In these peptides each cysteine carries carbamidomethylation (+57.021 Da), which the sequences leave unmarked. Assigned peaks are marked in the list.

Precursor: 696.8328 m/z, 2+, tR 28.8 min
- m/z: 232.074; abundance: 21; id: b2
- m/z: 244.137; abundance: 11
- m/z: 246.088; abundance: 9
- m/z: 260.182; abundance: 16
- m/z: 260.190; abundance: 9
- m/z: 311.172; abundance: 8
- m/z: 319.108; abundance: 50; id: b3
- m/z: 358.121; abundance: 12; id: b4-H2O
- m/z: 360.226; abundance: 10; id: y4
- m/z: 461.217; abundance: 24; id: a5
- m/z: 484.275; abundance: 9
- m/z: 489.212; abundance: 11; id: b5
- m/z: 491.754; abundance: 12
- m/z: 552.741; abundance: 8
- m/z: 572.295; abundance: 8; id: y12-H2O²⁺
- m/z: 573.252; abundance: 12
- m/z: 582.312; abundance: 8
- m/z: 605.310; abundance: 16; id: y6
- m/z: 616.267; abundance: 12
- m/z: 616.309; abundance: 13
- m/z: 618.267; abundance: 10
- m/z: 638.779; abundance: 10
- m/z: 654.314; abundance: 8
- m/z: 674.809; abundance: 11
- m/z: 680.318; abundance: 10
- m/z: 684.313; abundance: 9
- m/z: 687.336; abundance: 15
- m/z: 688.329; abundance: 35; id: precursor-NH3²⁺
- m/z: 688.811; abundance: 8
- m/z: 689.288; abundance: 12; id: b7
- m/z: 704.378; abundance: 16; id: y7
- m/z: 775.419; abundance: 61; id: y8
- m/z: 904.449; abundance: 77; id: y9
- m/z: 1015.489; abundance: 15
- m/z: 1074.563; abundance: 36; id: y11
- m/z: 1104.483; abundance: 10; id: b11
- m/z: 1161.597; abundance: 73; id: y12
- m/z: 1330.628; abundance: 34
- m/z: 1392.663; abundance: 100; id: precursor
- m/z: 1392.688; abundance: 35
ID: CASGLEAVNMAAAK (confidence 0.99)
Modifications: only the fixed ones; Molecular formula: C56H97N17O20S2; Calculated mass: 1391.6537 Da; Mass error: -1.9 ppm; Source protein: 3-ketoacyl-CoA thiolase (CCNA_00075, A0A0H3C565); Protein positions: 91-104; Species: Caulobacter vibrioides; Neutral mass: 1391.651 Da; Peptide ends: one end was not made by the enzyme; Residues the ladder does not order: C1-A2, G4-L5, N9-M10, A12-K14

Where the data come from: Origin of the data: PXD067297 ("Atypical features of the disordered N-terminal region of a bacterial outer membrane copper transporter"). Taxon: Caulobacter vibrioides NA1000. The sample: strain: NA1000; medium: PYE. The proteins underwent trypsin digestion. Instrument of acquisition: timsTOF Pro.